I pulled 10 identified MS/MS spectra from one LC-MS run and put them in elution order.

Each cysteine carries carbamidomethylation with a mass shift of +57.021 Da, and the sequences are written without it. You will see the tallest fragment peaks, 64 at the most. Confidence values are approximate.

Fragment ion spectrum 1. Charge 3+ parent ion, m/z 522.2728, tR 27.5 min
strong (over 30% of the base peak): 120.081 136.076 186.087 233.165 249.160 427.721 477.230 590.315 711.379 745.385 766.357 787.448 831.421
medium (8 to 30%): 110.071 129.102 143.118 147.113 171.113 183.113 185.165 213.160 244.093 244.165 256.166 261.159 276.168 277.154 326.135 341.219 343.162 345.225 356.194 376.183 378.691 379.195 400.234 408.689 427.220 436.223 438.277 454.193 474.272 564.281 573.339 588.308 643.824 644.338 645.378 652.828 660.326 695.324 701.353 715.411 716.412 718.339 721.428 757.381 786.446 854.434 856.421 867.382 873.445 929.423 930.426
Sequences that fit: {"FLETESHPSVPPPK": "99%"}
Precursor mass error: +2.1 ppm; Residues the ladder does not order: F1-L2, T4-H7, P8-V10
Peak annotations:
  120.08 immonium F
  233.17 a2
  438.28 y4
  652.83 y12++
  721.43 y7
  129.10 y1-H2O
  147.11 y1
  341.22 y3
  261.16 b2
  643.82 y12-H2O++
  171.11 y3++
  588.31 y11++
  244.17 y2
  564.28 b10++
  110.07 immonium H
Further peaks fit a co-eluting peptide: AAIAAAAAAAAAK, 2+, precursor 521.31. Ions: b3 256.17, y7 573.34, y9 715.41, y10 786.45

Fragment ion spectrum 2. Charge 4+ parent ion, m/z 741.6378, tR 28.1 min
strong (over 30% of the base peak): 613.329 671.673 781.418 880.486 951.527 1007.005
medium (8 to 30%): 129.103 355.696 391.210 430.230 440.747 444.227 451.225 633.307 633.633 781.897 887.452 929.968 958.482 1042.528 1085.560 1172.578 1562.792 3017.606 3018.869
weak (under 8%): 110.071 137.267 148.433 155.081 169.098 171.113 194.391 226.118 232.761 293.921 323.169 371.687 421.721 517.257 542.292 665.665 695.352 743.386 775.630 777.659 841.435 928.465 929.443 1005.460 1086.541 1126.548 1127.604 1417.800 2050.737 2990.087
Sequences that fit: {"KAEAAAAPAVAPGPAQPGHVSPTPATTSPGEK": "90%"}
Precursor mass error: +2.4 ppm; Residues the ladder does not order: K1-A6, P14-Q16, P17-V20, P22-T23, P24-T27, P29-K32
Peak annotations:
  1007.01 y21++
  781.42 b9
  951.53 b11
  613.33 b7
  880.49 b10
  671.67 y21+++
  929.97 y19++
  391.21 b9++
  887.45 y9
  430.23 y4
  355.70 b8++
  781.90 y16++
  1562.79 y16
  1172.58 y12
  440.75 b10++
  958.48 y20++
  1085.56 y11
  129.10 y1-H2O
  1042.53 y22++
  444.23 y9++
  542.29 b6
  169.10 internal-AP
  695.35 y22+++
  517.26 y5
  171.11 internal-AV
  155.08 internal-PG
  110.07 immonium H
  323.17 internal-APGP
  226.12 internal-QP

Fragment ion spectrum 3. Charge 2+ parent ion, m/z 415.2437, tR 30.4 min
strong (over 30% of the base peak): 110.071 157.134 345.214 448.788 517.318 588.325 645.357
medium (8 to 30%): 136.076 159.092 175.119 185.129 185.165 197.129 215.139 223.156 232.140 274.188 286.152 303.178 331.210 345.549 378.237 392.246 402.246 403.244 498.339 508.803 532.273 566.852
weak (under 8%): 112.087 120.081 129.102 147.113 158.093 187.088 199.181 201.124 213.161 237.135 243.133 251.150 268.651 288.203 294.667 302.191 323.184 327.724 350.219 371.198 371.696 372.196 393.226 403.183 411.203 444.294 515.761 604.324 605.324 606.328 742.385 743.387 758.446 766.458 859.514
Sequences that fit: {"ALLEEVR": "95%"}
Precursor mass error: +2.8 ppm; Residues the ladder does not order: none
Peak annotations:
  645.36 y5
  157.13 a2
  532.27 y4
  175.12 y1
  185.13 b2
  274.19 y2
  323.18 y5++
  158.09 y1-NH3
  758.45 y6
  112.09 immonium R-NH3

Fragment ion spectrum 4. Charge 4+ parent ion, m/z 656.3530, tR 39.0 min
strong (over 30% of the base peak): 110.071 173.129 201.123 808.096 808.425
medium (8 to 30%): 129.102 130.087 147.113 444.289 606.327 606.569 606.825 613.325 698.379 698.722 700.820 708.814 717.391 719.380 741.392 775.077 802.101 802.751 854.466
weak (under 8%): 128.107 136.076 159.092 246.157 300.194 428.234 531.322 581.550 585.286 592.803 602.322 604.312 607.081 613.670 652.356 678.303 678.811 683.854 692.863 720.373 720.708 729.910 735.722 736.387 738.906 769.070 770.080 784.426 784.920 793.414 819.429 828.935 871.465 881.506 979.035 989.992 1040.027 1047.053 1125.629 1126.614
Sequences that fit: {"TVVTEHTLHQHTISALHWSPTVK": "99%"}
Precursor mass error: +4.4 ppm; Residues the ladder does not order: T1-V2, H6-L8, H9-Q10, H11-T12, S14-L16, P20-V22
Peak annotations:
  173.13 a2
  808.43 y21+++ isotope
  201.12 b2
  110.07 immonium H
  808.10 y21+++
  775.08 y20+++
  717.39 y6
  129.10 y1-H2O
  147.11 y1
  606.33 y21++++
  854.47 y7
  741.39 y19+++
  698.38 y18+++
  130.09 y1-NH3
  444.29 y4
  531.32 y5
  819.43 b15-H2O++
  871.47 y15++
  1125.63 y10
  159.09 immonium W
  738.91 y13++
  729.91 y13-H2O++
  300.19 b3
  692.86 b12++
  1047.05 y18++
  683.85 b12-H2O++

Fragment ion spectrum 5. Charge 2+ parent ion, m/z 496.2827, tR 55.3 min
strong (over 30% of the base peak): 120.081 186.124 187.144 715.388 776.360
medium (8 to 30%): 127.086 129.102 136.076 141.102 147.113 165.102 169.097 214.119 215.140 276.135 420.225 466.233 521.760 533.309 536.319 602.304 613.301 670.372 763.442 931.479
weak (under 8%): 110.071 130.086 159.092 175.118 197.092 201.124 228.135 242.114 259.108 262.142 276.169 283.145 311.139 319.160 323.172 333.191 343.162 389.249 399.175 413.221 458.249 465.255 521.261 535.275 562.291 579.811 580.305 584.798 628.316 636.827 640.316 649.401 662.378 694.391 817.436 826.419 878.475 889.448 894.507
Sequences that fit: {"LDNIFLTR": "90%"}
Precursor mass error: +1.0 ppm; Residues the ladder does not order: none
Peak annotations:
  120.08 immonium F
  536.32 y4
  763.44 y6
  817.44 b7
  878.48 y7
  343.16 b3
  175.12 y1
  201.12 a2
  389.25 y3
  649.40 y5
  276.17 y2

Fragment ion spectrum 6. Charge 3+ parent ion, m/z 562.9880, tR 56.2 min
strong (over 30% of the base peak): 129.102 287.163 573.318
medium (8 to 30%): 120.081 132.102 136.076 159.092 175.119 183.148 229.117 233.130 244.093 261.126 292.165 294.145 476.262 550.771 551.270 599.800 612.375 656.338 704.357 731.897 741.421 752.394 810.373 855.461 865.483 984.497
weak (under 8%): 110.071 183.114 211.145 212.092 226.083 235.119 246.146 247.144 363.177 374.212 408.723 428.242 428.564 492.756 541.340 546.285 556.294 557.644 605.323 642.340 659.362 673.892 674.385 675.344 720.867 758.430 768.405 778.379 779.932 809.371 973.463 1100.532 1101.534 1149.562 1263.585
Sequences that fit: {"KPDPLHQLVLHFSR": "90%"}
Precursor mass error: +3.3 ppm; Residues the ladder does not order: P2-D3, P4-Q7, H11-S13
Peak annotations:
  120.08 immonium F
  175.12 y1
  110.07 immonium H
  779.93 y13++
  673.89 y11++
  546.29 y4
  642.34 y5-NH3
  659.36 y5
  408.72 b7++
  758.43 y6

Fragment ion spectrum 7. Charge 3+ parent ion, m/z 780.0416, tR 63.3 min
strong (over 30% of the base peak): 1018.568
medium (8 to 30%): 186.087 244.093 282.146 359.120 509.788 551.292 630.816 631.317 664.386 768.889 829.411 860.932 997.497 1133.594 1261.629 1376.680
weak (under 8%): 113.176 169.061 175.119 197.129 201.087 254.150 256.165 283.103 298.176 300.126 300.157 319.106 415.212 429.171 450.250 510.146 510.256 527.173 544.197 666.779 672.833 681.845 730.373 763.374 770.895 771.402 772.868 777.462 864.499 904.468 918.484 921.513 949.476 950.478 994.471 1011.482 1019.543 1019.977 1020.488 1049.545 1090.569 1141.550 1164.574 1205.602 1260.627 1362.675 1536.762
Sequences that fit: {"[+42.0106]-ASVCGTPSPGGALGSPAPAWYHR": "90%"}
Precursor mass error: +3.0 ppm; Residues the ladder does not order: A1-S2, C4-T6, P7-S8, P9-L13, G14-S15, P16-A17, P18-H22
Peak annotations:
  860.93 y17++
  768.89 y15++
  997.50 y8
  282.15 b3-H2O
  829.41 y6
  1141.55 y10
  175.12 y1
  1011.48 y20-NH3++
  1019.98 y20++
  300.16 b3
  201.09 b2
  415.21 y6++
  1536.76 y15

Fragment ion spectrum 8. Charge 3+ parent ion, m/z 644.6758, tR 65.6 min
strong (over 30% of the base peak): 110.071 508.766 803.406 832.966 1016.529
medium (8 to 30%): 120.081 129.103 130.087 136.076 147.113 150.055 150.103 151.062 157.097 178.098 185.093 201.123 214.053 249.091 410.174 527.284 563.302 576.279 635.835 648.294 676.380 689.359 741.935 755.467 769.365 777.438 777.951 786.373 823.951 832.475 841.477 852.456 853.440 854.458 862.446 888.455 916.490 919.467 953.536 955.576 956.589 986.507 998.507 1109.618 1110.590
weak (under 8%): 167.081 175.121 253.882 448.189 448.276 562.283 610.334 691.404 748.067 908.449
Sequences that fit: {"KQGFDLNIPGGEIDTSLK": "99%"}
Precursor mass error: +2.9 ppm; Residues the ladder does not order: K1-D5, G11-E12, T15-L17
Peak annotations:
  508.77 y10++
  1016.53 y10
  803.41 b7
  919.47 y9
  147.11 y1
  129.10 y1-H2O
  120.08 b2-H2O++
  916.49 b8
  576.28 b5
  689.36 b6
  862.45 y8
  676.38 y6
  786.37 b7-NH3
  563.30 y5
  201.12 internal-SL
  130.09 y1-NH3
  998.51 y10-H2O
  448.28 y4

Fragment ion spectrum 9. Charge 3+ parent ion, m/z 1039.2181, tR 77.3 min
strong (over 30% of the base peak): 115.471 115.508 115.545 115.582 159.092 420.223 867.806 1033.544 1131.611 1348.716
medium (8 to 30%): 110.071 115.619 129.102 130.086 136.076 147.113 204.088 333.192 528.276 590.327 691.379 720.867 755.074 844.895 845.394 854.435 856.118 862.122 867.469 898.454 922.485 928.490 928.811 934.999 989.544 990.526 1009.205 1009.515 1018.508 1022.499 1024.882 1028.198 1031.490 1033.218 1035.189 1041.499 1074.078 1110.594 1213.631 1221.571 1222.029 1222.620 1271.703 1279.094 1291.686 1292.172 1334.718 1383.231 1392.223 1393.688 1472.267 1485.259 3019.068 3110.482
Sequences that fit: {"IWTDRPERPCKPLLTLGLDYTGISWK": "90%"}
Precursor mass error: +0.0 ppm; Residues the ladder does not order: I1-E7, R8-L18
Peak annotations:
  1033.54 p-NH3+++
  1131.61 b19++
  1348.72 b23++
  420.22 y3
  159.09 immonium W
  333.19 y2
  854.44 y7
  129.10 y1-H2O
  1033.22 p-H2O+++
  147.11 y1
  1392.22 b24++
  1292.17 b22++
  1383.23 b24-H2O++
  1213.63 y21-H2O++
  136.08 immonium Y
  1485.26 b25++
  898.45 b7
  130.09 y1-NH3
  691.38 y6
  590.33 y5
  1291.69 y22-H2O++
  1074.08 b18++

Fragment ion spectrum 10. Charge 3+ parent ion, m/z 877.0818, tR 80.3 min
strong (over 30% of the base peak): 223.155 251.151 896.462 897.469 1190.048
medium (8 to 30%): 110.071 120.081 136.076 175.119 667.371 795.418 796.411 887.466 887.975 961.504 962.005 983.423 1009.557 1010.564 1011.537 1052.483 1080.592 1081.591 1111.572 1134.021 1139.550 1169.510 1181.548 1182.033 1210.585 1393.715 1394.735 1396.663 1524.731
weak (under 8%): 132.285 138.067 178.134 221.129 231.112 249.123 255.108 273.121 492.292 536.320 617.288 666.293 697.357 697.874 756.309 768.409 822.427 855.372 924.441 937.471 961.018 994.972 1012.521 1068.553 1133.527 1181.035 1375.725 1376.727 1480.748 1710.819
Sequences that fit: {"HIPSSMEHSVQWAQDQFEGLFR": "99%"}
Precursor mass error: +2.1 ppm; Residues the ladder does not order: H1-I2, P3-E7, S9-V10, Q14-D15, F17-E18, G19-F21
Peak annotations:
  223.16 a2
  1190.05 y20++
  251.15 b2
  897.47 y7 isotope
  896.46 y7
  110.07 immonium H
  1181.55 y20-NH3++
  1396.66 y11
  1139.55 y9
  1210.59 y10
  175.12 y1
  120.08 immonium F
  1524.73 y12
  1710.82 y14
  492.29 y4
  924.44 y15++
  1181.04 y20-H2O++
  768.41 y6
  617.29 b11++
Further peaks fit a co-eluting peptide: GSQFTYGDYQSPNTAITQMTFLR, 3+, precursor 876.08. Ions: b3 273.12, y4 536.32, y6 795.42, y8 1009.56, y9 1080.59

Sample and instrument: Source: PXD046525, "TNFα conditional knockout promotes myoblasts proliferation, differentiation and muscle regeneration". organism=Mus musculus. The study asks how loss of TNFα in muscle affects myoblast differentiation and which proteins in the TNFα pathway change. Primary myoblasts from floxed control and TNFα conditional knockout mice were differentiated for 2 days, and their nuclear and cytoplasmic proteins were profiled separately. For digestion, trypsin was used. The instrument in this experiment was Orbitrap Exploris 480; ions were fragmented by HCD.